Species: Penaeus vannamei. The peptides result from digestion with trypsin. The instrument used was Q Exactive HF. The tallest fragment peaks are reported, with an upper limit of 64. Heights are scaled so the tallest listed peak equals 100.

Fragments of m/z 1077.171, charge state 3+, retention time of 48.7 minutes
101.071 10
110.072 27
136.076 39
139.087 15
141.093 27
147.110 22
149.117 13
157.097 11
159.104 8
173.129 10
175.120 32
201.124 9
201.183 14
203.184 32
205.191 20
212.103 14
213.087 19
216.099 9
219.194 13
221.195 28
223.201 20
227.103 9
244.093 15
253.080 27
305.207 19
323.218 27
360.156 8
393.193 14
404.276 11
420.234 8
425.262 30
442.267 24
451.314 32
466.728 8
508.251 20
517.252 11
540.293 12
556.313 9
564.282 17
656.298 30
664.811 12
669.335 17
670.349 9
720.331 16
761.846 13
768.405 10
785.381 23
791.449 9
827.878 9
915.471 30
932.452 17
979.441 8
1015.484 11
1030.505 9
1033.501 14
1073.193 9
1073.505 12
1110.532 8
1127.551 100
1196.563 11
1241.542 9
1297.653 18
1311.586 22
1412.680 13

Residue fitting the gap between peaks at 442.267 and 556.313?
gap=114.046; residue=asparagine (N); residue mass=114.043

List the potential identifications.
[iTRAQ8plex]-HNNDFTYDQTNYDGLPDFVEDLHR
Est. probability: 90%

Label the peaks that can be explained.
101.071 = imm(Q); 110.072 = imm(H); 136.076 = imm(Y); 175.120 = y1; 213.087 = internal-PD; 216.099 = internal-TN; 244.093 = internal-DQ; 360.156 = internal-PDF; 393.193 = b4^2+; 425.262 = y3; 442.267 = b1; 466.728 = b5^2+; 508.251 = b6-H2O^2+; 517.252 = b6^2+; 540.293 = y4; 556.313 = b2; 564.282 = y9^2+; 656.298 = b8^2+; 669.335 = y5; 670.349 = b3; 720.331 = b9^2+; 761.846 = b10-H2O^2+; 768.405 = y6; 785.381 = b4; 827.878 = b11^2+; 915.471 = y7; 932.452 = b5; 1015.484 = b6-H2O; 1030.505 = y8; 1033.501 = b6; 1110.532 = y9-NH3; 1127.551 = y9; 1196.563 = b7; 1297.653 = y11; 1311.586 = b8; 1412.680 = y12